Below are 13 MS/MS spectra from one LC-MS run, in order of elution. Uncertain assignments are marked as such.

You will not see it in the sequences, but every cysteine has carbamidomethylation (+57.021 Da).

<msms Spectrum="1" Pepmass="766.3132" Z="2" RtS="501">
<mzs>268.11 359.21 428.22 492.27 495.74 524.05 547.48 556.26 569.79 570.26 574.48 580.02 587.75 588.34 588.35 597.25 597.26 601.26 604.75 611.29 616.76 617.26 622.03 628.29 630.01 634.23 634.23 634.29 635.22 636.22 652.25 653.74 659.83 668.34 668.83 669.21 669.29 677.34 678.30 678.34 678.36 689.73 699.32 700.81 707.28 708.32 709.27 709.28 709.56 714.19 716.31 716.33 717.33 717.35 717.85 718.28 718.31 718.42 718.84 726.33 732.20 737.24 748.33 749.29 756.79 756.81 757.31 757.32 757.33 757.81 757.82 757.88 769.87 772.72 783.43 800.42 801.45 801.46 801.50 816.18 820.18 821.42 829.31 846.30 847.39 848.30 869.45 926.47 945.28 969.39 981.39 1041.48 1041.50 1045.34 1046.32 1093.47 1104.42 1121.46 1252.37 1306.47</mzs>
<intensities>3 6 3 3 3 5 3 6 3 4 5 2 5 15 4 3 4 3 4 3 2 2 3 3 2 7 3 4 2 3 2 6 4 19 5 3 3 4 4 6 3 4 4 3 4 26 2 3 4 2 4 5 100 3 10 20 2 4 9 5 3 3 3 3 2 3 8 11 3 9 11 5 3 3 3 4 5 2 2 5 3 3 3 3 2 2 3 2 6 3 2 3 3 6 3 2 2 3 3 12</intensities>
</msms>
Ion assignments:
ion	m/z
y3 +PSR	359.21
y5 +TK	588.34
y7 +PD	800.42
y11	1306.47
y11++	653.74
b6	732.20
b9 +PDT	1045.34
y8-H3PO4	869.45
y9-H3PO4	926.47
y10-H3PO4	1041.50
y10-H2O	1121.46
y11-H3PO4++	604.75
b6-H3PO4	634.23
b6-H2O	714.19
b8-H3PO4	846.30
precursor-H3PO4++	717.33
precursor-H2O++	757.31
precursor-NH3++	757.81
Best hit: KPS(+79.97)DGS(+79.97)PDTKPSR, 98%
Calculated monoisotopic mass: 1530.6117 Da
Error: +0.1 ppm
From protein: Proline-rich protein PRCC (PRCC, Q92733)
Observed mass: 1530.612 Da
Order not fixed by the main ion series: K1-P2, S3-S6, P7-D8, P11-R13

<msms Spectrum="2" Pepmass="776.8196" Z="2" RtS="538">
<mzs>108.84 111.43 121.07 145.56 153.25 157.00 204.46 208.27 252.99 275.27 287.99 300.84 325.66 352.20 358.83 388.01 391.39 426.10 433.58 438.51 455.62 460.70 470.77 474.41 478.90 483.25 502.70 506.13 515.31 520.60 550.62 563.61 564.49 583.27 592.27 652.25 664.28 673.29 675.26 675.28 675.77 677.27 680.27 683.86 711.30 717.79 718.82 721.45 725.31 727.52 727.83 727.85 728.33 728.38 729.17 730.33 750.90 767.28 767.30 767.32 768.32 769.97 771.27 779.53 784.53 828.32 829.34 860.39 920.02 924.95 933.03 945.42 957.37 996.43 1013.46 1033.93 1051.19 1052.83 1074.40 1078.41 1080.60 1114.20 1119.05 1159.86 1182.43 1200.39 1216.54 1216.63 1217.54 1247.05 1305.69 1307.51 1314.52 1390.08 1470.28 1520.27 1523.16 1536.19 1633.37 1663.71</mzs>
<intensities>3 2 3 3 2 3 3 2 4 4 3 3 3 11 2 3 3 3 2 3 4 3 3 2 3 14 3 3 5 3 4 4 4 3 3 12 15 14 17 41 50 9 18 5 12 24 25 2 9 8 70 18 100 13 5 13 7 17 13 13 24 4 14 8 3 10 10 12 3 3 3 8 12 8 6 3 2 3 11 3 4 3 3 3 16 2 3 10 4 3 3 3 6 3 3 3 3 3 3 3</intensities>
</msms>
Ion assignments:
ion	m/z
y6	828.32
y7 +E	957.37
y10 +LED	1314.52
b3 +THL	352.20
b6 +EDE	725.31
b8 +RD	996.43
y10-H3PO4	1216.54
y11-NH3++	717.79
precursor-H3PO4++	727.83
precursor-NH3++	768.32
precursor-H3PO4++ isotope	728.33
y10-H3PO4 isotope	1217.54
Best hit: THLEDERDNS(+79.97)EK, 90%
Calculated monoisotopic mass: 1551.6202 Da
Error: +2.8 ppm
From protein: RecQ-like DNA helicase BLM (BLM, P54132)
Observed mass: 1551.625 Da
Order not fixed by the main ion series: T1-H2, E4-D5, R7-D8, N9-K12

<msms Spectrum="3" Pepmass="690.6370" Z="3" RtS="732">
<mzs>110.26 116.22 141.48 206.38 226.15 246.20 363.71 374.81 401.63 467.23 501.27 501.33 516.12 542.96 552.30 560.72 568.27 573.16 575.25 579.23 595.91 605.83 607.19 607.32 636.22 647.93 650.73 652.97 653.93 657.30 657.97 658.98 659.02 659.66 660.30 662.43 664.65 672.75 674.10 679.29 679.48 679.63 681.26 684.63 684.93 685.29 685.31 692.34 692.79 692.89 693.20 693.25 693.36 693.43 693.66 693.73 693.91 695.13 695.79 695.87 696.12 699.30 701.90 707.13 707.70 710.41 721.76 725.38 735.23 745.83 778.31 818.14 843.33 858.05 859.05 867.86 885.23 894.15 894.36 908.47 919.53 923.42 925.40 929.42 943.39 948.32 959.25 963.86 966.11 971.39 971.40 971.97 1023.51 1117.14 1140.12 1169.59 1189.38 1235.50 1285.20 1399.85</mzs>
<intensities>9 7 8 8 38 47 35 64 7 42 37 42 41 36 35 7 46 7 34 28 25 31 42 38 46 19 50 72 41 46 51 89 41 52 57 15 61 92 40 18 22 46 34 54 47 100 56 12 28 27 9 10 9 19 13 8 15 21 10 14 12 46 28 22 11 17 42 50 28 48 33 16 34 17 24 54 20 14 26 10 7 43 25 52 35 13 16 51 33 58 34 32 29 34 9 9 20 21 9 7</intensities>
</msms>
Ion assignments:
ion	m/z
y4	501.27
y6++ +PK	363.71
y8 +CH	1023.51
y11++ +CY(+79.97)E	778.31
y13+++ +TE	595.91
y15++ +GV	971.40
b10++	672.75
y9-NH3++	568.27
b6-H2O	657.30
b9-H2O	1189.38
precursor-H3PO4+++	657.97
precursor-H2O+++	684.63
Best hit: KGVTECY(+79.97)ECHPKPTQR, 90%
Calculated monoisotopic mass: 2068.8860 Da
Error: +1.5 ppm
From protein: SUMO-activating enzyme subunit 2 (UBA2, Q9UBT2)
Observed mass: 2068.889 Da
Order not fixed by the main ion series: G2-V3, T4-E5, C6-E8, C9-H10, P11-K12, P13-R16

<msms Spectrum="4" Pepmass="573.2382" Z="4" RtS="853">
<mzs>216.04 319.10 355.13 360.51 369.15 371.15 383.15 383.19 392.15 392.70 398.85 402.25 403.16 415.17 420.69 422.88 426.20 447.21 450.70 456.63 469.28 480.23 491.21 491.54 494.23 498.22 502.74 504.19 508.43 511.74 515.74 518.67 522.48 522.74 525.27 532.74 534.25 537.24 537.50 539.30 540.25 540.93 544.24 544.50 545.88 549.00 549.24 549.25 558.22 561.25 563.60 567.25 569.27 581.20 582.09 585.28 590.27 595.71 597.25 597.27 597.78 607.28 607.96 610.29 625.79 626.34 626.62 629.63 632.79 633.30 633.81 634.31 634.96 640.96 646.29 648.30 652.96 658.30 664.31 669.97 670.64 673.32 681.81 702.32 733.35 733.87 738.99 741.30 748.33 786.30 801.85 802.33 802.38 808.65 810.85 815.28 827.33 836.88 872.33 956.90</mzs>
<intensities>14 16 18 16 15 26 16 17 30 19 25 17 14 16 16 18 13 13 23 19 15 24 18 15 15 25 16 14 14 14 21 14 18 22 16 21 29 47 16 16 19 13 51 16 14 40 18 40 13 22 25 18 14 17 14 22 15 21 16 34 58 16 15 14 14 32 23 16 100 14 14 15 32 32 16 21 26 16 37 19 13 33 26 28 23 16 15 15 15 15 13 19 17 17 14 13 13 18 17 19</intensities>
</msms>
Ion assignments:
ion	m/z
y3 +QVR	402.25
y4 +H	539.30
y5 +S	626.34
y9++	511.74
y10++ +G	540.25
y10+++	360.51
y12++ +GG	597.27
y13++ +A	632.79
y17+++	563.60
y18+++ +M	607.28
y19+++ +T	640.96
y20+++ +S	669.97
y9-H2O++	502.74
y14-H2O++	673.32
b18-H3PO4++	827.33
Best hit: DS(+79.97)STMSHTVAGGGSGDHSHQVR, 30%; DSSTMS(+79.97)HTVAGGGSGDHSHQVR, 30%; DSS(+79.97)TMSHTVAGGGSGDHSHQVR, 20%; DSST(+79.97)MSHTVAGGGSGDHSHQVR, 15%
From protein: Protein kinase C iota type (PRKCI, P41743)
Observed mass: 2288.924 Da

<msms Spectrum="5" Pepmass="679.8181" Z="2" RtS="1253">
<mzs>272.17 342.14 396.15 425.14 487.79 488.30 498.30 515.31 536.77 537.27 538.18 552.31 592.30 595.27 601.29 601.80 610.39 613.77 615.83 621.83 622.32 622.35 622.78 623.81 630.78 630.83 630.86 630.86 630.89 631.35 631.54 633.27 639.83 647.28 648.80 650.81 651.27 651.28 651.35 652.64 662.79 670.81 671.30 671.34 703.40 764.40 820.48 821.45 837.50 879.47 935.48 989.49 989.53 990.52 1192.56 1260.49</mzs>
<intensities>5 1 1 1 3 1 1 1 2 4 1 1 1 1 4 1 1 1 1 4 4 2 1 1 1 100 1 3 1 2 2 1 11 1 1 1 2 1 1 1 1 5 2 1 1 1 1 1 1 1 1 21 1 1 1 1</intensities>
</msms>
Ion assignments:
ion	m/z
y2 +PR	272.17
b6	651.27
b6-H2O	633.27
b9-H3PO4	989.49
precursor-H3PO4++	630.83
precursor-H2O++	670.81
precursor-NH3++	671.30
Best hit: ALEVAS(+79.97)RLS(+79.97)PR, 60%
Observed mass: 1357.622 Da

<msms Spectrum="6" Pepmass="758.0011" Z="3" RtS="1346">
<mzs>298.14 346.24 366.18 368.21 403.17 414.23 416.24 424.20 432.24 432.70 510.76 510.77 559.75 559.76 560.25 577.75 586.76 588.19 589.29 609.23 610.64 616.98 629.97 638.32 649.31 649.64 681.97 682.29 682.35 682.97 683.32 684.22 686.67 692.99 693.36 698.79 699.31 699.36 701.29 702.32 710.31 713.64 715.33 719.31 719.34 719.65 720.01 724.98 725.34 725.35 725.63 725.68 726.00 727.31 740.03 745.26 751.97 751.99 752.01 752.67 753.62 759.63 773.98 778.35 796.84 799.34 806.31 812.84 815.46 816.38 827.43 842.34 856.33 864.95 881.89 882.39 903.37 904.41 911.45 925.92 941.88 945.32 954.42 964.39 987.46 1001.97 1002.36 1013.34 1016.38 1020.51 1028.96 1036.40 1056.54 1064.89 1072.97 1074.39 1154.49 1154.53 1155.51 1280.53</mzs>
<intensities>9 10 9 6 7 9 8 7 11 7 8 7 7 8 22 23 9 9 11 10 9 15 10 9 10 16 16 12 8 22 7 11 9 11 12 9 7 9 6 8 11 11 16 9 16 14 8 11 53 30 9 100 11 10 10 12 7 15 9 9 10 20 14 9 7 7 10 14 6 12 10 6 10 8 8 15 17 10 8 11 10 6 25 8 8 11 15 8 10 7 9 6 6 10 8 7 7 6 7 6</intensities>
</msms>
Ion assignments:
ion	m/z
y4	432.24
y10	1154.49
y10++	577.75
y13++ +TRT(+79.97)	796.84
y15++ +GL	881.89
y18+++ +HGS	681.97
b3 +VEH	366.18
b10++	559.76
b17++	964.39
y4-H2O	414.23
y10-H3PO4	1056.54
b10-H3PO4	1020.51
b10-H3PO4++	510.76
precursor-H3PO4+++	725.34
precursor-H2O+++	751.99
precursor-H3PO4+++ isotope	725.68
y15++ isotope	882.39
Best hit: VEHGSGLTRT(+79.97)PSS(+79.97)EEISPTK, 30%; VEHGSGLTRT(+79.97)PS(+79.97)SEEISPTK, 20%; VEHGSGLT(+79.97)RTPSS(+79.97)EEISPTK, 10%; VEHGSGLTRT(+79.97)PSSEEIS(+79.97)PTK, 10%
Observed mass: 2270.981 Da

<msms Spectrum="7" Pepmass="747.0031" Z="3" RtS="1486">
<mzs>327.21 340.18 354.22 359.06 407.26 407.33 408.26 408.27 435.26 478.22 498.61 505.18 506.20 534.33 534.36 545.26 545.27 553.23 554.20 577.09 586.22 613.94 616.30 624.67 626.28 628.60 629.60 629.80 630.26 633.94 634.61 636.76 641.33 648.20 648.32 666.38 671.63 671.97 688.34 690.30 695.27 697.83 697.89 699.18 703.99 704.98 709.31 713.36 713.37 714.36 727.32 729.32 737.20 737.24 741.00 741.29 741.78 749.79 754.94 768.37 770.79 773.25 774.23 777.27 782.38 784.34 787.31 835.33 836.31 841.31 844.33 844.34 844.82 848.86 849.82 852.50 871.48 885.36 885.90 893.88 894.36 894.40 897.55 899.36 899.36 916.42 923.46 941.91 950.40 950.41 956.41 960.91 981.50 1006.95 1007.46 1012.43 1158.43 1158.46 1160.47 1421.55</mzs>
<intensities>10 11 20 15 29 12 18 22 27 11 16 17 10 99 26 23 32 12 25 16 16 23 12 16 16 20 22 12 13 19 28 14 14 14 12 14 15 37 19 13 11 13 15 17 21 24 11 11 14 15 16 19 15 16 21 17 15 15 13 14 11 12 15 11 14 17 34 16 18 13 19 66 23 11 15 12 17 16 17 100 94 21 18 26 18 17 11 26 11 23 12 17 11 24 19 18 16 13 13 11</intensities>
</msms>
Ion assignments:
ion	m/z
y5	545.26
y6 +A	616.30
y7 +P	713.36
y10 +Y(+79.97)DS	1158.46
y11++ +T	630.26
y14++ +GQE	787.31
y15++ +N	844.34
y16++ +V	893.88
y17++ +I	950.41
y17+++	633.94
y18++ +I	1006.95
y18+++	671.63
y19+++ +P	703.99
b3 +EPI	340.18
b6 +IVN	666.38
y8-H2O	782.38
y13-H2O++	749.79
y15-H2O++	835.33
y16-NH3++	885.36
y17-NH3++	941.91
b4-H2O	435.26
b5-H2O	534.33
precursor-H2O+++	741.00
Best hit: EPIIVNGQETY(+79.97)DSPASHSSK, 95%
Calculated monoisotopic mass: 2237.9842 Da
Error: +1.5 ppm
From protein: Membrane-associated guanylate kinase, WW and PDZ domain-containing protein 1 (MAGI1, Q96QZ7)
Observed mass: 2237.987 Da
Order not fixed by the main ion series: G7-E9, Y11-S13, S16-K20

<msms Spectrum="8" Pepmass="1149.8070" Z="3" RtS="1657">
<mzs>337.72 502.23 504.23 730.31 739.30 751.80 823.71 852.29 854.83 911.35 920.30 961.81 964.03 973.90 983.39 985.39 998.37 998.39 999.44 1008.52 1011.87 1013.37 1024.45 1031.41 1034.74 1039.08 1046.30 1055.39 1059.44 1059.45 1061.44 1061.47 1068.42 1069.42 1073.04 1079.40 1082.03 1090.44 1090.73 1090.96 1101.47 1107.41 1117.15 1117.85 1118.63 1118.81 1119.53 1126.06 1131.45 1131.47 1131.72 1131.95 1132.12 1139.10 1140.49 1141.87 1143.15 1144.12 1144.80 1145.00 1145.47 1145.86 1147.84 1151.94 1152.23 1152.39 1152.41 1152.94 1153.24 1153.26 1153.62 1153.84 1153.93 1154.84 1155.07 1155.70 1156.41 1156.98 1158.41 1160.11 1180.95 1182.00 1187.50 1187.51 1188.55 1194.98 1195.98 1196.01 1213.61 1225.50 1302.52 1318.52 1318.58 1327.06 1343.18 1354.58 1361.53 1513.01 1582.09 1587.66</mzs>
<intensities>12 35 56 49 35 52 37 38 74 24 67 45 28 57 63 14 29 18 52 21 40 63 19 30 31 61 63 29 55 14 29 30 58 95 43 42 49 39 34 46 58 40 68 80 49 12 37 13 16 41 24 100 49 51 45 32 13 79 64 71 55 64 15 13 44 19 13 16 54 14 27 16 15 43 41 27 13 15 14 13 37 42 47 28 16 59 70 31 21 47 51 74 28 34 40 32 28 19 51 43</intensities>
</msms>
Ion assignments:
ion	m/z
y6	739.30
y8 +DG	911.35
y9 +S	998.39
y10 +A	1069.42
y22++	1194.98
b4	502.23
b6 +PM	730.31
b9 +DVD	1059.44
b10 +Q	1187.50
b22++	1225.50
precursor-H3PO4+++	1117.15
precursor-NH3+++	1144.12
Best hit: REESPMDVDQPS(+79.97)PSAQDTQSIASDGT(+79.97)PQGEK, 50%; REESPMDVDQPSPSAQDTQS(+79.97)IASDGT(+79.97)PQGEK, 15%; REESPMDVDQPSPSAQDT(+79.97)QSIASDGT(+79.97)PQGEK, 10%; REESPMDVDQPSPS(+79.97)AQDTQSIASDGT(+79.97)PQGEK, 10%
From protein: E3 ubiquitin-protein ligase HUWE1 (HUWE1, Q7Z6Z7)
Observed mass: 3446.399 Da

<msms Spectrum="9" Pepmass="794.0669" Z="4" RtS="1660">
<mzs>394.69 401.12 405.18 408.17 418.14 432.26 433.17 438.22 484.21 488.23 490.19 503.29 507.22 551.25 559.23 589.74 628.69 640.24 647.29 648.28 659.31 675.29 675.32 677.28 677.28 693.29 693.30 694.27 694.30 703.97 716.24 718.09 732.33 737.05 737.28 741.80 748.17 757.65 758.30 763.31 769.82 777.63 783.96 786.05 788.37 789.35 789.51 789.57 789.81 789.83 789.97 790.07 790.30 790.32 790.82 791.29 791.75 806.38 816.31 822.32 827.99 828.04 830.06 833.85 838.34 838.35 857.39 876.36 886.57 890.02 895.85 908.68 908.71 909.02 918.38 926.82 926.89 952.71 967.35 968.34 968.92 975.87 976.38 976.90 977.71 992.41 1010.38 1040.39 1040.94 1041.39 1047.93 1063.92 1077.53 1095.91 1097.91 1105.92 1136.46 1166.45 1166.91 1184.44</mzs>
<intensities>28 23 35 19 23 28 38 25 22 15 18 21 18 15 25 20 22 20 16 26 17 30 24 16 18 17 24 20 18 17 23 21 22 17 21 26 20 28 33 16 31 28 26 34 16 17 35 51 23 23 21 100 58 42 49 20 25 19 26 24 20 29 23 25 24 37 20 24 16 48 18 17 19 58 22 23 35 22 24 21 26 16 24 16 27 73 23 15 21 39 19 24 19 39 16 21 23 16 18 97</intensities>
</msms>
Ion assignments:
ion	m/z
y3 +ERK	432.26
y4 +A	503.29
y7++ +ENE	438.22
y14++	838.34
y14+++	559.23
y15++ +D	895.85
y16++ +C	975.87
y17++ +E	1040.39
y19++ +CQ	1184.44
y19+++	789.97
y22+++ +GWI	908.68
b5	507.22
b6 +W	693.29
b7 +I	806.38
y7-H2O	857.39
y9-H2O++	551.25
y11-NH3++	659.31
y16-H3PO4++	926.89
y16-NH3++	967.35
y18-NH3++	1095.91
b4-NH3	433.17
b5-NH3	490.19
b6-H2O	675.29
b7-H2O	788.37
b7-NH3	789.35
precursor-H2O++++	789.57
precursor-NH3++++	789.81
internal-CQE	418.14
y19+++ isotope	790.30
Best hit: QTGYGWICQECDSS(+79.97)SSKEDENEAERK, 25%; QTGYGWICQECDSSS(+79.97)SKEDENEAERK, 25%; QTGYGWICQECDS(+79.97)SSSKEDENEAERK, 25%; QTGYGWICQECDSSSS(+79.97)KEDENEAERK, 15%
From protein: PHD finger protein 14 (PHF14, O94880)
Observed mass: 3172.238 Da

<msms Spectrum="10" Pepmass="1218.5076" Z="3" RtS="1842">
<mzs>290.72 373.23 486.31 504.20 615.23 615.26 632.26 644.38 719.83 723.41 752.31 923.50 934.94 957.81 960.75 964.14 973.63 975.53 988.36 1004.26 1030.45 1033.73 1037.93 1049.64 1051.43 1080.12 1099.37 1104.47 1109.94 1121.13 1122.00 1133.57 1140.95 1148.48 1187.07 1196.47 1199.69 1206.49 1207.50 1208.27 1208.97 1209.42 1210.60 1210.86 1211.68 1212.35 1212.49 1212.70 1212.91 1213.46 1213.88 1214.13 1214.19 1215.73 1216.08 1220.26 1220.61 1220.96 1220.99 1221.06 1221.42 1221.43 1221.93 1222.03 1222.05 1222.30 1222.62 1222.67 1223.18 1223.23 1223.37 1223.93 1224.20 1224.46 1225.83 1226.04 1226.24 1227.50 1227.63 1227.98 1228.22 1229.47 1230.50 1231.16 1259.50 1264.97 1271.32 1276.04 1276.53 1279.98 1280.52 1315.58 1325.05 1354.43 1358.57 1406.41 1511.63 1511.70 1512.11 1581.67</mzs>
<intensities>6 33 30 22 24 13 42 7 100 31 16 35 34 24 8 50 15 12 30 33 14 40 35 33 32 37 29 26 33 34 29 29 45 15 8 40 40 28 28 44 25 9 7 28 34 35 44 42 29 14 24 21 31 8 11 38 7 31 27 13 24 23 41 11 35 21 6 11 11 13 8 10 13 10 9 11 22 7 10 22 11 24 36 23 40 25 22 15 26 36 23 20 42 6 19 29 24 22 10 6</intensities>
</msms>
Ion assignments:
ion	m/z
y7	723.41
y9 +AE	923.50
y25++	1325.05
y28++ +PM(+15.99)E	1511.63
b6	504.20
b7 +Q	632.26
b11	1104.47
b15	1581.67
y21-NH3++	1109.94
b7-NH3	615.23
b10-NH3	988.36
precursor-H2O+++	1212.49
Best hit: QGSGSSQPM(+15.99)EVQEGYGFGSGDDPY(+79.97)SSAEPHVSGVK, 40%; QGSGSSQPM(+15.99)EVQEGY(+79.97)GFGSGDDPYSSAEPHVSGVK, 15%
Observed mass: 3652.501 Da

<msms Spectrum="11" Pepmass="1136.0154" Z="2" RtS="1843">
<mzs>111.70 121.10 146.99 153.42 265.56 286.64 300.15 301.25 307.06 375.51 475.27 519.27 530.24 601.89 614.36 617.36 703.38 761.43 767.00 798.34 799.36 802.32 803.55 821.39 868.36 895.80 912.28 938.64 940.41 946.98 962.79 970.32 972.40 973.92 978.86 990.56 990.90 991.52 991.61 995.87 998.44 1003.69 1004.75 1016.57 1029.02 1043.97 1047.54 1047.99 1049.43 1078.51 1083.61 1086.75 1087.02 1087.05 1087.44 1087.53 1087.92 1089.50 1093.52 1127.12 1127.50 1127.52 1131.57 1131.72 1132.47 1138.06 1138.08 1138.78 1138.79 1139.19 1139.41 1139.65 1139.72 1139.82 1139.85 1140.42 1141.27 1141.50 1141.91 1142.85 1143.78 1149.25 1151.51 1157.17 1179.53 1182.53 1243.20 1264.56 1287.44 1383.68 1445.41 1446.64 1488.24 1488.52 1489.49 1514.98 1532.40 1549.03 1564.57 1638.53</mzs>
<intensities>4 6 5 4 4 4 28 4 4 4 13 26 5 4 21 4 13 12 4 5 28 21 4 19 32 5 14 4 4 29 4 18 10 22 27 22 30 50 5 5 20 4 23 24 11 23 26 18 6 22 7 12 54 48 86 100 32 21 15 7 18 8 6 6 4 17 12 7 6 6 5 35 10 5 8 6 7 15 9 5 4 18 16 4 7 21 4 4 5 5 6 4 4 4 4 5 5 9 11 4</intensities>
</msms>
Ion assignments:
ion	m/z
y4	475.27
y6 +LD	703.38
y8 +QS(+79.97)	998.44
y10 +PS	1182.53
b12	1089.50
b12-H3PO4	991.52
precursor-H3PO4++	1087.02
precursor-NH3++	1127.50
precursor-H3PO4++ isotope	1087.53
Best hit: S(+79.97)PSGGAAGPLLTPSQS(+79.97)LDGSRR, 25%; SPSGGAAGPLLT(+79.97)PSQS(+79.97)LDGSRR, 20%; S(+79.97)PSGGAAGPLLTPS(+79.97)QSLDGSRR, 5%
Observed mass: 2270.016 Da

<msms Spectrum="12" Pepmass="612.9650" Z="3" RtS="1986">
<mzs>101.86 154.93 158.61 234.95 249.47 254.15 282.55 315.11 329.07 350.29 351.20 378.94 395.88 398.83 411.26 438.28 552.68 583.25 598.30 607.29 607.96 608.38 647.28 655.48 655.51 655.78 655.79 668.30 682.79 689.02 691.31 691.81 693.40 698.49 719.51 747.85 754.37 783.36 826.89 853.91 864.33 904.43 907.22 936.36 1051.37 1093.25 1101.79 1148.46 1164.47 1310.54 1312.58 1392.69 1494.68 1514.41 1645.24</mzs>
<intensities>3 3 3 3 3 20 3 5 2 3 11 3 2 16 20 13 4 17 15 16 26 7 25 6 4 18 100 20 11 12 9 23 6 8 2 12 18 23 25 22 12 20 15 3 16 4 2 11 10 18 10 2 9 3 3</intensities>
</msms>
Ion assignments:
ion	m/z
y10++	655.79
y11++ +A	691.31
y12 +L	1494.68
y12++	747.85
y13++ +A	783.36
y14++ +S	826.89
y10-NH3++	647.28
y11-NH3++	682.79
b3-H2O	254.15
b5-H2O	438.28
b8-H2O	693.40
precursor-NH3+++	607.29
Best hit: LASALAPSIY(+79.97)EHEDIK, 90%
Calculated monoisotopic mass: 1835.8706 Da
Error: +1.4 ppm
From protein: DNA replication licensing factor MCM4 (MCM4, P33991)
Observed mass: 1835.873 Da
Order not fixed by the main ion series: L1-A2, P7-K16

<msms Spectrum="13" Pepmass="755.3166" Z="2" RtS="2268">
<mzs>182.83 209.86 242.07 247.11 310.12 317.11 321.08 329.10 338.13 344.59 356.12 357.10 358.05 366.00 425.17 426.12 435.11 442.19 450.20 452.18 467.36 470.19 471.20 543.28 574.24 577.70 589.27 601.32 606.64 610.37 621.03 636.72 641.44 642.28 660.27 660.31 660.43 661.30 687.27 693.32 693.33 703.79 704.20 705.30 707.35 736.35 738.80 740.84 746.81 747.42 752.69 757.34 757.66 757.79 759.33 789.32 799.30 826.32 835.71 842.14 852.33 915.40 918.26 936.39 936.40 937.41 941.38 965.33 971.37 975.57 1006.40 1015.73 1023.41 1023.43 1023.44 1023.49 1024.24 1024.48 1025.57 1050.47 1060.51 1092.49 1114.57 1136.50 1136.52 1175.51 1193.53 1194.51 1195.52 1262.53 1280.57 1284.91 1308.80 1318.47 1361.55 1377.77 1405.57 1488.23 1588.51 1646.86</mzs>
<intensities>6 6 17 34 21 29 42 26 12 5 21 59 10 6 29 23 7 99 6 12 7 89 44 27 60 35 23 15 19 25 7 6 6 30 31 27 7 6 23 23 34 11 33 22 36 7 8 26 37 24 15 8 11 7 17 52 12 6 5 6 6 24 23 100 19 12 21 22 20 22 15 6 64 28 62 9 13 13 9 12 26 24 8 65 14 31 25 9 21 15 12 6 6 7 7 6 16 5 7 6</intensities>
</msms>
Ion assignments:
ion	m/z
y7	936.39
y8 +S	1023.41
y10 +LG	1193.53
b3 +NSD	317.11
b6 +LGS	574.24
y8-NH3	1006.40
y10-H2O	1175.51
b5-NH3	470.19
precursor-NH3++	746.81
Best hit: NSDLGSS(+79.97)KS(+79.97)VEVK, 15%; NSDGLSS(+79.97)KS(+79.97)VEVK, 10%; NSDLGS(+79.97)SKS(+79.97)VEVK, 10%
Observed mass: 1508.619 Da

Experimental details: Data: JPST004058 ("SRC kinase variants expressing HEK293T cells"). The sample was sourced from Homo sapiens. Sample conditions: strain: HEK293T; material: cell lysate; extract: TiO2 phosphopeptide enrichment. Protease: trypsin.